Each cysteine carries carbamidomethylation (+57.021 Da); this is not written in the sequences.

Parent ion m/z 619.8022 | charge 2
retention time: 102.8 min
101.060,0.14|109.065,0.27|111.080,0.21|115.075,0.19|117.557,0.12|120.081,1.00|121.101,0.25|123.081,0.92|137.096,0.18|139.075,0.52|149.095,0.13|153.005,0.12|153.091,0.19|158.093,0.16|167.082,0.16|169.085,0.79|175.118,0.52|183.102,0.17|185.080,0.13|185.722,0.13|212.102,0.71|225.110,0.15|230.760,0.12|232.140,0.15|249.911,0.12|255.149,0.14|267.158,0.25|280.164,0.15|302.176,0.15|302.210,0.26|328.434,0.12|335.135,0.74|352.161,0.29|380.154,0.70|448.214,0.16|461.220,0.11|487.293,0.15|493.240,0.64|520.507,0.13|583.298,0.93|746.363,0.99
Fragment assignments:
* 120.081 = imm. F
* 158.093 = y(1)-NH3
* 175.118 = y(1)
* 232.140 = y(2)
* 352.161 = a(4)
* 380.154 = b(4)
* 493.240 = b(5)
* 583.298 = y(5)
* 746.363 = y(6)
Sequence: [Gln->pyro-Glu]-QGPNLYGFFGR, 0.99
Modified residues: cyclisation to pyroglutamate on the N-terminus; Calculated monoisotopic mass: 1237.5880 Da; Mass error: +1.5 ppm; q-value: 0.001; Species: Phaeodactylum tricornutum; Precursor neutral mass: 1237.590 Da; Order taken from the database: Q1-N4, G7-F9

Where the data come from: Organism(s): Phaeodactylum tricornutum. Conditions of this sample: strain: Pt1 CCMP2561; material: cells; time: 7 days. The proteins were cleaved with trypsin. The peptide ions were fragmented by HCD; the mass spectrometer was Q Exactive HF.